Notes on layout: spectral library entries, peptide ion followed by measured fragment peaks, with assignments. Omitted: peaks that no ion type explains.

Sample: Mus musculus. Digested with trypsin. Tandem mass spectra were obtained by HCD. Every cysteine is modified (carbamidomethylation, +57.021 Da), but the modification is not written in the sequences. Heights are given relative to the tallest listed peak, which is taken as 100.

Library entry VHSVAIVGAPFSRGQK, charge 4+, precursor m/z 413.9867
819.449 30.6 [y7]
722.395 42.7 [y6]
705.368 10.3 [y6-NH3]
673.342 7.6 [int PFSRGQ]
607.357 19.7 [b6]
575.326 25.5 [y5]
494.272 47.1 [b5]
476.262 12.1 [b5-H2O]
474.257 15.8 [y9 2+]
466.278 8.3 [a5]
423.235 8.9 [b4]
410.227 100.0 [y7 2+]
405.225 12.4 [b4-H2O]
401.714 10.1 [y7-NH3 2+]
401.222 8.3 [y7-H2O 2+]
395.204 13.6 [int HSVA]
324.167 18.6 [b3]
306.157 13.1 [b3-H2O]
237.135 39.2 [b2]
225.098 9.3 [int HS]
157.097 23.3 [int VG]
147.113 15.8 [y1]
130.086 13.9 [y1-NH3]
129.102 27.7 [y1-H2O]
129.066 7.0 [int GA]
120.081 50.1 [imm. F]
110.072 23.6 [imm. H]
101.071 15.6 [imm. Q]
Chance of being right: 0.99